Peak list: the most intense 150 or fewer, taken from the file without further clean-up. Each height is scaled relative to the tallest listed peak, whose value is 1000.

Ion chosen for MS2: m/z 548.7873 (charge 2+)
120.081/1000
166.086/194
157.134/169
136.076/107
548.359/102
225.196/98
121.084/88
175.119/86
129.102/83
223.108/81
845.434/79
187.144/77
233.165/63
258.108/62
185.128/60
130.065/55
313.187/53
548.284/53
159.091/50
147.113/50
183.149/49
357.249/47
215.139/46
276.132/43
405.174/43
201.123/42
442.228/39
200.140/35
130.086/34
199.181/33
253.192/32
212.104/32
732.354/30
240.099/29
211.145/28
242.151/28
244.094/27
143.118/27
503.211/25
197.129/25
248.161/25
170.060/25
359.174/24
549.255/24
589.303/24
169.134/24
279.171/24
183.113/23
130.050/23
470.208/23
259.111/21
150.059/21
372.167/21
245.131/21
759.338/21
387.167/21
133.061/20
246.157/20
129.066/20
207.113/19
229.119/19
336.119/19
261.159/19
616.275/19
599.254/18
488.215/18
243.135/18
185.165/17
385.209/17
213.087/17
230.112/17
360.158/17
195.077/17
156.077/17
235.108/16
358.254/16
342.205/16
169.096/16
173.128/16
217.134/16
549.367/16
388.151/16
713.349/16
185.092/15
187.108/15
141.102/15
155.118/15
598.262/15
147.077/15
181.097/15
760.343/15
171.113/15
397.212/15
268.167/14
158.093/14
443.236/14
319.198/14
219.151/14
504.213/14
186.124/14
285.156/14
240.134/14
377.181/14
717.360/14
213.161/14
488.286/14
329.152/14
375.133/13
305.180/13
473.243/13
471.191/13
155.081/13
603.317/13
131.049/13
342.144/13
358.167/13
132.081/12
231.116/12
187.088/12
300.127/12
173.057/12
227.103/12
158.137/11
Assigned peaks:
y1 166.09
y2 279.17
b2 185.13
b3 313.19
b4 442.23
b5 589.30
b6 717.36
y2-18 261.16
a2 157.13
internal FQT-18 359.17
internal FQT 377.18
internal QEF-18 387.17
internal QEF 405.17
imm F 120.08
imm F+i 121.08
a2+i 158.14
Sequence: AIQEFQTLF [moderate, 80%]
Neutral mass: 1095.560 Da

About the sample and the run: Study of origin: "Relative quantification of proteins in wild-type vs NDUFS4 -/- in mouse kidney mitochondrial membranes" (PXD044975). This one is from Mus musculus. The sample: material: kidney mitochondrial membranes; genotype: wild type; health: healthy; time: age 4-5 weeks. Cleavage enzyme: trypsin. Fragment spectra were generated by HCD and measured on Q Exactive HF.